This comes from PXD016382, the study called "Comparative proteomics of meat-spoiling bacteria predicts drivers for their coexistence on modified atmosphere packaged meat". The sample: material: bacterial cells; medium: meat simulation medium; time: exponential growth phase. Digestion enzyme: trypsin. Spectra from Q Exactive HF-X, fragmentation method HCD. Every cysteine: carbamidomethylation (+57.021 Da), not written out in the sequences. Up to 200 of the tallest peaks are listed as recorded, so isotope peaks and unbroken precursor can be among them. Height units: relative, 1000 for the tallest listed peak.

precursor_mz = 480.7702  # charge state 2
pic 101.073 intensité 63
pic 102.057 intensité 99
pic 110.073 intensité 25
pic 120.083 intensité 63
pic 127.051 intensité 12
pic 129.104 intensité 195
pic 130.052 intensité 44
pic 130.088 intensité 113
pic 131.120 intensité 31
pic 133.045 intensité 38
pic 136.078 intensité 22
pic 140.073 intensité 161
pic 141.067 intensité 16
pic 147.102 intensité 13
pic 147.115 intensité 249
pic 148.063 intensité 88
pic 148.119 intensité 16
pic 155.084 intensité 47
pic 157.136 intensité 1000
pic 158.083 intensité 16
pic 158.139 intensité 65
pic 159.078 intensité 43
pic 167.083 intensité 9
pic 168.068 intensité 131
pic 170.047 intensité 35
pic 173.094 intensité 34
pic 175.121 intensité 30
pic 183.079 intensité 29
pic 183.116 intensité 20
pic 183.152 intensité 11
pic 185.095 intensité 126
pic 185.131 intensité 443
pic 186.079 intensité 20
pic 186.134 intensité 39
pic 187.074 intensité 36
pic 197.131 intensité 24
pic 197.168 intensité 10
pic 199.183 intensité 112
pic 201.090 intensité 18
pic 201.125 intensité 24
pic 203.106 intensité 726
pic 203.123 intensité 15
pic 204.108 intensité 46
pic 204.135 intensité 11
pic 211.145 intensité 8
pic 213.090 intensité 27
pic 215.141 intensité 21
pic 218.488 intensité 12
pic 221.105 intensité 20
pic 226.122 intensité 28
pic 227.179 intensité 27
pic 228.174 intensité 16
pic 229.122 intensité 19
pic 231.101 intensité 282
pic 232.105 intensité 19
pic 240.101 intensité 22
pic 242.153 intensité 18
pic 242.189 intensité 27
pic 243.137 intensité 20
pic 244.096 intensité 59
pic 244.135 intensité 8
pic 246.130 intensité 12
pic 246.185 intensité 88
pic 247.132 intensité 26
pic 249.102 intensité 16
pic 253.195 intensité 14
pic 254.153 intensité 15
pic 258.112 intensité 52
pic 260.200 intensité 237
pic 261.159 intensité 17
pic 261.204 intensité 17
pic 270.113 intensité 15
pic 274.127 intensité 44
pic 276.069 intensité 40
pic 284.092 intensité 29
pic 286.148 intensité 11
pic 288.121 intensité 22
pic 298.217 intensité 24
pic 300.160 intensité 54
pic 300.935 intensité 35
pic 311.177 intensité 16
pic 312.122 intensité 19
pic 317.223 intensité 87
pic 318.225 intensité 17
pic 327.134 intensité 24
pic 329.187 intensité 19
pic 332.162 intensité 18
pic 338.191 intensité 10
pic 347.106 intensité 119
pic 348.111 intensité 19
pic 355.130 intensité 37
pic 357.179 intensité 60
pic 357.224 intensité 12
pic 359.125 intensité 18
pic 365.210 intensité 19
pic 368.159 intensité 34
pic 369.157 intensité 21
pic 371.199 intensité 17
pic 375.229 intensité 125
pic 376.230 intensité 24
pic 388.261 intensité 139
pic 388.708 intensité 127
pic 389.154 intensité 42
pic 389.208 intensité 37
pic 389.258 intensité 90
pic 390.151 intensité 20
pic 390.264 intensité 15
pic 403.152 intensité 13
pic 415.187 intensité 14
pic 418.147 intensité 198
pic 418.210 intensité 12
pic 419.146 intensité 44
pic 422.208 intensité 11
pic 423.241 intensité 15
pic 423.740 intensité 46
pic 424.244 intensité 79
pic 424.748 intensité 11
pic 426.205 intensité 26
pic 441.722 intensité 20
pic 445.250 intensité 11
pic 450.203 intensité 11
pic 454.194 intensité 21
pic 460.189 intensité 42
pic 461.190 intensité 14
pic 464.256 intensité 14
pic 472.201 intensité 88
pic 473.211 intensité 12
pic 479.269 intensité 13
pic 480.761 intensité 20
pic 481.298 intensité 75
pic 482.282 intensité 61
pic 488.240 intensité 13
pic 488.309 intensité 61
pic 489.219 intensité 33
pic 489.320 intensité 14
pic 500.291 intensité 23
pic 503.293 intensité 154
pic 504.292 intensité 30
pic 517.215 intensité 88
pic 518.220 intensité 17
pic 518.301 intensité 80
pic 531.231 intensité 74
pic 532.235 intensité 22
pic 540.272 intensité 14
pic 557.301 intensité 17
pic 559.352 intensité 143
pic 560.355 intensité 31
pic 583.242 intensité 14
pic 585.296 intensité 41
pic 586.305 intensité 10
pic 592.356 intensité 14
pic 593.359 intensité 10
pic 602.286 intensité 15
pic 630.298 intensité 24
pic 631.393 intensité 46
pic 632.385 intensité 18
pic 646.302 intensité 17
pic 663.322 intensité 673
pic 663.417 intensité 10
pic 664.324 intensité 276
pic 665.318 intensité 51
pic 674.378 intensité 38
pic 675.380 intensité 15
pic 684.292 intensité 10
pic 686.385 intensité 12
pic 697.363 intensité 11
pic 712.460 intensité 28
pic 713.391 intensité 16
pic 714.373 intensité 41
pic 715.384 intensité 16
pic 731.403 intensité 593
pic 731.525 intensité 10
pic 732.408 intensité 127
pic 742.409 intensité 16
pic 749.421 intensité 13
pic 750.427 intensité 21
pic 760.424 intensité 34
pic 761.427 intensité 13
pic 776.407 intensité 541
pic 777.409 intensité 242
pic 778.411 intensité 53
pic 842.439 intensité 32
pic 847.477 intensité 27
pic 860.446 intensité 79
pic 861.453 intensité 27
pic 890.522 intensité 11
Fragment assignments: 147.115 y1 +K; 246.185 y2 +V; 317.223 y3 +A; 388.261 y4 +A; 503.293 y5 +D; 663.322 y6 +C; 332.162 y6++; 776.407 y7 +I; 388.708 y7++; 445.250 y8++ +L; 185.131 b2 +AL; 298.217 b3 +I; 129.104 y1-H2O; 130.088 y1-NH3; 228.174 y2-H2O; 646.302 y6-NH3; 157.136 a2; 242.153 int. AAV; 258.112 int. DAA; 347.106 int. CDA; 357.179 int. DAAV; 389.154 int. ICD; 418.147 int. CDAA; 133.045 imm C(cam); 148.119 y1 M+1; 158.139 a2 M+1; 186.134 b2 M+1; 318.225 y3 M+1; 348.111 int. CDA M+1; 389.208 y7++ M+1; 419.146 int. CDAA M+1; 504.292 y5 M+1; 664.324 y6 M+1; 777.409 y7 M+1; 778.411 y7 M+2
Putative peptide: ALICDAAVK, probability 0.99
Calculated mass: 959.5110 Da
Mass error: +15.4 ppm
Backbone bonds with an ion: 8 of 8
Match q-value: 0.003